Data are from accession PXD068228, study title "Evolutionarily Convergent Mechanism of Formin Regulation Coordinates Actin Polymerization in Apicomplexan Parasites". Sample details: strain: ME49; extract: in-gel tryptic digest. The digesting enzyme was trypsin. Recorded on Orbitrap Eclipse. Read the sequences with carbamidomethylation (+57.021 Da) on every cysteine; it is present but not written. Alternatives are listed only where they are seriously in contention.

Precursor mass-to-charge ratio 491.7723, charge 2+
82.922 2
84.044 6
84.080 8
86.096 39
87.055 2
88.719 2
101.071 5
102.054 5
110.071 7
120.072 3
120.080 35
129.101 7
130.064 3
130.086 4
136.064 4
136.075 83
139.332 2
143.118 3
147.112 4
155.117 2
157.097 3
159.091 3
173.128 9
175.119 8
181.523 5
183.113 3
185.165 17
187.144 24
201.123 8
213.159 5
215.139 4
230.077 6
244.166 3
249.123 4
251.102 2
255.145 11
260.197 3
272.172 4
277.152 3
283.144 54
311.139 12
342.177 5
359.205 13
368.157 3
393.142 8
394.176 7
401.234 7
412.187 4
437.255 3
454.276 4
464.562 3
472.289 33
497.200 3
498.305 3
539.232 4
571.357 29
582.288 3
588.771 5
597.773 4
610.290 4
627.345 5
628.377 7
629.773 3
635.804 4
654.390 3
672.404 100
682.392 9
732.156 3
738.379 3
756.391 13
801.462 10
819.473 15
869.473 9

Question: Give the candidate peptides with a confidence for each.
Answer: YFTVLSPR [high, 99%]

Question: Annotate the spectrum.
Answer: 672.404 y6+; 136.075 imm Y; 283.144 a2+; 86.096 imm L/I; 120.080 imm F; 472.289 y4+; 571.357 y5+; 185.165 int. VL-CO; 819.473 y7+; 359.205 y3+; 311.139 b2+; 255.145 y2-NH3+; 801.462 y7-H2O+; 173.128 int. TV-CO; 201.123 int. TV; 175.119 y1+; 401.234 y7-H2O++; 394.176 b3-H2O+; 213.159 int. VL; 342.177 y3-NH3+; 272.172 y2+; 412.187 b3+; 249.123 int. FT; 454.276 y4-H2O+; 654.390 y6-H2O+; 183.113 int. TV-H2O

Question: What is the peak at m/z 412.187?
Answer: The peak at m/z 412.187 is the ion b3+, which here means the first 3 residues (YFT), charge 1+.

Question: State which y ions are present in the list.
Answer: y1, y2, y3, y4, y5, y6 and y7.

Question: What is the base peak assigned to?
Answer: The peak at m/z 672.404 comes from y6+, that is, the last 6 residues (TVLSPR), charge 1+.